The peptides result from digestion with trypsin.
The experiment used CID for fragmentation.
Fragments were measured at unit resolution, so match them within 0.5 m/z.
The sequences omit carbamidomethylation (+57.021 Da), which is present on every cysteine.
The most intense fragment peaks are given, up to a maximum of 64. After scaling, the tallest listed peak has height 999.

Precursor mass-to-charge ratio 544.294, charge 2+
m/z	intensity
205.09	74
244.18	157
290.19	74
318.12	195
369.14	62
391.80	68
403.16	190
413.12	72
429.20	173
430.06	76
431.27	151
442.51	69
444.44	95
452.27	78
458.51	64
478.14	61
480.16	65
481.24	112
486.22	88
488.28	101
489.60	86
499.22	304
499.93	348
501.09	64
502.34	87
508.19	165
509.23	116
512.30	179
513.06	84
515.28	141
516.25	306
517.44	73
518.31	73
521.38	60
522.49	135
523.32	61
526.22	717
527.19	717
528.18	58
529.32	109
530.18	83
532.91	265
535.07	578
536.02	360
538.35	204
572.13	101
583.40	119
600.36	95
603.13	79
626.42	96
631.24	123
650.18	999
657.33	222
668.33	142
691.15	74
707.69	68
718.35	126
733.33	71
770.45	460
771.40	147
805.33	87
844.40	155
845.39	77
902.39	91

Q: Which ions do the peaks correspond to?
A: 244.18 is y2 +PK; 429.20 is y4 +GQ; 657.33 is y6 +DI; 770.45 is y7 +L; 205.09 is b2 +M[Oxidation]G; 318.12 is b3 +L; 431.27 is b4 +L; 844.40 is b8; 413.12 is b4-H2O; 290.19 is a3; 403.16 is a4; 535.07 is p-H2O(2+); 771.40 is y7 isotope; 845.39 is b8 isotope

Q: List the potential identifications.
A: M[Oxidation]GLLDIGQPK
Est. probability: 99%